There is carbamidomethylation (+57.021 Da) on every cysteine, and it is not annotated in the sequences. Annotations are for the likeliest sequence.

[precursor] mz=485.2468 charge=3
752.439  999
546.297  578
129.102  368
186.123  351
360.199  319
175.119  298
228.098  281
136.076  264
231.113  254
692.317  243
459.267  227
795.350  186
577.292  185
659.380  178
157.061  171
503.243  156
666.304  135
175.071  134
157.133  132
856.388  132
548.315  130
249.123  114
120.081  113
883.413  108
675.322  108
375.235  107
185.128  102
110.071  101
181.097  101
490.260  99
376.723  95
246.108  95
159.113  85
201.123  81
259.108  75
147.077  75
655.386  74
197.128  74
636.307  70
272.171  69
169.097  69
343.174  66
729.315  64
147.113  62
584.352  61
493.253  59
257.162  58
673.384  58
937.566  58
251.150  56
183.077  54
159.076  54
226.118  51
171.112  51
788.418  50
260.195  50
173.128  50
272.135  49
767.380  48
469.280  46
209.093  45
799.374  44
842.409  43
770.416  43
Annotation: 546.297 is y5; 360.199 is y3; 175.119 is y1; 136.076 is imm Y; 459.267 is y4; 795.350 is b7; 659.380 is y6; 503.243 is b5; 666.304 is b6; 343.174 is y3-NH3; 788.418 is y7; 272.135 is y2-NH3; 770.416 is y7-H2O
Matches:
* KSTDAYELSVANR | very high, 99%
Chemical formula: C61H100N18O23
Calculated monoisotopic mass: 1452.7209 Da
Precursor error: -1.6 ppm
Precursor neutral mass: 1452.719 Da
Residues the ladder does not order: K1-A5, A11-N12
Another precursor seems to contribute: SSALSAGKPAVNVPR/3 at m/z 485.28, with 175.071 is b2; 246.108 is b3; 272.171 is y2; 584.352 is y5; 655.386 is y6; 752.439 is y7

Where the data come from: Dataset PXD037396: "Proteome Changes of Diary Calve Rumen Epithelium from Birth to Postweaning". Sample organism: Bos taurus. Conditions of this sample: strain: Holstein; material: rumen epithelium. The sample was digested using trypsin. These are HCD spectra acquired on Q Exactive HF.